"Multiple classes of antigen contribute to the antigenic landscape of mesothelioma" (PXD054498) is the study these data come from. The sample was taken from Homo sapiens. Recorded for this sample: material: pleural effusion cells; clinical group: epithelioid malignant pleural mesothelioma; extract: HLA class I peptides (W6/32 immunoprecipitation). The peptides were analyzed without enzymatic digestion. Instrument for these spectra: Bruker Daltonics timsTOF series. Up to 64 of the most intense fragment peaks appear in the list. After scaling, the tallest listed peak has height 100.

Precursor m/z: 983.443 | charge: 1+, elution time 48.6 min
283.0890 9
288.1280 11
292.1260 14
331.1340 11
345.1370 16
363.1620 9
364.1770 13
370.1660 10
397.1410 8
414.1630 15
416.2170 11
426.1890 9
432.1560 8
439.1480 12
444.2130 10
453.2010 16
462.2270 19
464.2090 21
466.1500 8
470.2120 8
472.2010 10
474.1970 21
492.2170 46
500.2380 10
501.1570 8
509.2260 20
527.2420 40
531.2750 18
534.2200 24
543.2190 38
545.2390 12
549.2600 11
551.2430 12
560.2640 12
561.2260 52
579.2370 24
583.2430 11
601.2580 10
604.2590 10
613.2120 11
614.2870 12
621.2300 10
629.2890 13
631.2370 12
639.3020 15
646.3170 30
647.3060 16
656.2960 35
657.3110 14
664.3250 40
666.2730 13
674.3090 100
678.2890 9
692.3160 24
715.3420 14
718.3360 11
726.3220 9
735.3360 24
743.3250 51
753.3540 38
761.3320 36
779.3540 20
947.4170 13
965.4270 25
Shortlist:
1. TEGGFSLSW (confident)
Mods: none | Chemical formula: C45H62N10O15 | Monoisotopic mass: 982.4396 Da | Matched intensity: 43% | Taxon: Homo sapiens | Neutral mass: 982.436 Da
Peak identities: 292.1260 y2 | 345.1370 b4 | 464.2090 a5 | 474.1970 b5-H2O | 492.2170 b5 | 551.2430 a6 | 561.2260 b6-H2O | 579.2370 b6 | 639.3020 y5 | 664.3250 a7 | 674.3090 b7-H2O | 692.3160 b7 | 735.3360 y7-H2O | 753.3540 y7 | 761.3320 b8-H2O | 779.3540 b8 | 965.4270 precursor-H2O